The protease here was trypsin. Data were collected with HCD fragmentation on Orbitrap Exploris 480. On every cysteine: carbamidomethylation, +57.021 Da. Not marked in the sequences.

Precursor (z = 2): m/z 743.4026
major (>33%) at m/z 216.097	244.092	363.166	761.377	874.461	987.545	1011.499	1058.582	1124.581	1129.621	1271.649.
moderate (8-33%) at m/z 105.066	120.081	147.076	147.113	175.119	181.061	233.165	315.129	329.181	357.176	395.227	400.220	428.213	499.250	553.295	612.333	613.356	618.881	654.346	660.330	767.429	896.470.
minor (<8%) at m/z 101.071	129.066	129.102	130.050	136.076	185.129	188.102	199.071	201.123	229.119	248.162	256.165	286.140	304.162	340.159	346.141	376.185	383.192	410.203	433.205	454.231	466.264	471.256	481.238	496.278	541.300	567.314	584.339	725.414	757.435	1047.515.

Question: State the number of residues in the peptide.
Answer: 14 residues long.

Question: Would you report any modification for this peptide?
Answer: No, there is none to report.

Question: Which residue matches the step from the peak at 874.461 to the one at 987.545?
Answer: Difference 113.084, in line with leucine or isoleucine (L/I) (residue mass 113.084).

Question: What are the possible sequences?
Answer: AGDLAALLTNLEER
Certainty: confident
Lower-ranked matches: -

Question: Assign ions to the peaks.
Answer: 101.071 a2; 129.066 b2; 175.119 y1; 185.129 int. LA; 201.123 int. DL-CO; 216.097 a3; 229.119 int. DL; 244.092 b3; 256.165 int. LAA; 286.140 int. GDL; 304.162 y2; 329.181 a4; 357.176 b4; 400.220 a5; 410.203 b5-H2O; 428.213 b5; 433.205 y3; 471.256 a6; 481.238 b6-H2O; 499.250 b6; 584.339 a7; 612.333 b7; 660.330 y5; 725.414 b8; 761.377 y6; 874.461 y7; 987.545 y8; 1058.582 y9; 1129.621 y10
Probable co-eluting peptide: SQFLDEITSAFTK [z=2] - 147.113 y1; 248.162 y2; 363.166 b3; 395.227 y3; 466.264 y4; 553.295 y5; 654.346 y6; 767.429 y7; 896.470 y8; 1011.499 y9; 1124.581 y10; 1271.649 y11